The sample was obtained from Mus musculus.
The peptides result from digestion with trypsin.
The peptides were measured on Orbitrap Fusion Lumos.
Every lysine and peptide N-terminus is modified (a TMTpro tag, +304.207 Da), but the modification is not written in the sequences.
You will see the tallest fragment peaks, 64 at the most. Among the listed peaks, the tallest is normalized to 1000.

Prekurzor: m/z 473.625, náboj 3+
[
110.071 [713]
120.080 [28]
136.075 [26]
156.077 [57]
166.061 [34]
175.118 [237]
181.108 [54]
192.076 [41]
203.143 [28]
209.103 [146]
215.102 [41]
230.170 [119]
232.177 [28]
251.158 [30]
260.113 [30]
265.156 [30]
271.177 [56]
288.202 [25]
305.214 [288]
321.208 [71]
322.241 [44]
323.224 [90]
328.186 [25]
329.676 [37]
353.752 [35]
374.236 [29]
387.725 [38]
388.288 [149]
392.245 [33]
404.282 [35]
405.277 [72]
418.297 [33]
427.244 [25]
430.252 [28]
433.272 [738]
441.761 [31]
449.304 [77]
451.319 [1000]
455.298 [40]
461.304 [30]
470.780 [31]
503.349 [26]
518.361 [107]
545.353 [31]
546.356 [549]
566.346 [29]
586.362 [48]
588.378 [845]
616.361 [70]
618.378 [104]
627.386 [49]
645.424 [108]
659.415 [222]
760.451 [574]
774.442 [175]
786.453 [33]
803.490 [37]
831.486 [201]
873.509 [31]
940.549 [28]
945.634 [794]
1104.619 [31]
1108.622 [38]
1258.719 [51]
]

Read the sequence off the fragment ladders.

Precursor m/z 473.625, charge 3+, neutral mass 1417.853 Da.

y series read C-terminus first; origin at water plus a proton (19.018):
y1 451.319: +432.301 = K(+304.21)
y2 588.378: +137.059 = H
y3 659.415: +71.037 = A
y4 774.442: +115.027 = D
y5 873.509: +99.067 = V
Beyond the last y ion, up to the whole peptide (MH+): 545.35 = maybe L/I + Q, after taking off the terminal +304.21; order not shown

b ions: N-terminus first, starting mass one proton (1.007):
b1 433.272: +432.265 = Q with the terminal +304.21
b2 546.356: +113.084 = L/I
b3 645.424: +99.068 = V
b4 760.451: +115.027 = D
b5 831.486: +71.035 = A
Delta (MH+ - H2O - last b): 569.36 = maybe H + K(+304.21); order not shown

QLVDAHK matches; calculated mass 1417.854 Da. Telling L from I takes more than these masses.

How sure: firm, 99%
Annotation:
110.07	imm(H)
181.11	internal AH-CO
209.10	internal AH
215.10	internal VD
305.21	tag ion
328.19	internal LVD
387.73	y_4++
405.28	a_1+
433.27	b_1+
451.32	y_1+
518.36	a_2+
546.36	b_2+
588.38	y_2+
645.42	b_3+
659.42	y_3+
760.45	b_4+
774.44	y_4+
803.49	a_5+
831.49	b_5+
873.51	y_5+